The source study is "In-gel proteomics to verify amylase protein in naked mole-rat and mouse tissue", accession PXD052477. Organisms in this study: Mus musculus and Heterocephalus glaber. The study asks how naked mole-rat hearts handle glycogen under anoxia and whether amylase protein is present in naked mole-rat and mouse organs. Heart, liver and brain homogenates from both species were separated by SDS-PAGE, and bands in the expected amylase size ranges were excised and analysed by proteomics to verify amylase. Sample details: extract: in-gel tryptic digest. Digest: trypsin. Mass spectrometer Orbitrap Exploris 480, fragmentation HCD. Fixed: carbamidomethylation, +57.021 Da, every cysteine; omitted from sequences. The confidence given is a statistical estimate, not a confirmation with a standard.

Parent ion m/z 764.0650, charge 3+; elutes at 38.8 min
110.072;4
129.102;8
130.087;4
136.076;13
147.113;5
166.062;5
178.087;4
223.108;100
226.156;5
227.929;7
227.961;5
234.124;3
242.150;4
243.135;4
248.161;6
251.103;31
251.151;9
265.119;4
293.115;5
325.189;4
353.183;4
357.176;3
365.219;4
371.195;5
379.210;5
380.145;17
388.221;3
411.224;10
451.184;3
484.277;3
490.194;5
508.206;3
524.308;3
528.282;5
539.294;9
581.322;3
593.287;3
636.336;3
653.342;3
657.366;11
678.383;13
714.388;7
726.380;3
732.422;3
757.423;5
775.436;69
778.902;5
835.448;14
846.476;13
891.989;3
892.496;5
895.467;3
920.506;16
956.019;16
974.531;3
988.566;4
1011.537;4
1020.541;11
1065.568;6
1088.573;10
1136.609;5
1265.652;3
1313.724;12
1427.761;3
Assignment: SYEAGILENPKNQAPPGLYTK (confident, 99%)
PTMs: none; Chemical formula: C103H160N26O33; Theoretical neutral mass: 2289.1641 Da; Mass error: +4.0 ppm; Matched intensity: 84%; Cleavages seen: 17 of 20; Neutral mass: 2289.173 Da; Residues the ladder does not order: S1-Y2, P10-K11, P16-G17
Ions assigned: 147.113 is y(1), 248.161 is y(2), 411.224 is y(3), 524.308 is y(4), 678.383 is y(6), 775.436 is y(7), 388.221 is y(7)^2, 846.476 is y(8), 974.531 is y(9), 1088.573 is y(10), 1313.724 is y(12), 657.366 is y(12)^2, 1427.761 is y(13), 714.388 is y(13)^2, 778.902 is y(14)^2, 835.448 is y(15)^2, 891.989 is y(16)^2, 920.506 is y(17)^2, 956.019 is y(18)^2, 1020.541 is y(19)^2, 251.103 is b(2), 380.145 is b(3), 451.184 is b(4), 508.206 is b(5), 129.102 is y(1)-H2O, 130.087 is y(1)-NH3, 757.423 is y(7)-H2O, 1011.537 is y(19)-H2O^2, 490.194 is b(5)-H2O, 593.287 is b(11)-NH3^2, 223.108 is a(2), 226.156 is int(PK), 242.150 is int(AGI), 243.135 is int(LE), 265.119 is int(YT), 293.115 is int(YE), 357.176 is int(LEN), 365.219 is int(PPGL), 371.195 is int(EAGI), 528.282 is int(PPGLY), 539.294 is int(PKNQA), 136.076 is Y immonium, 892.496 is y(16)^2 M+1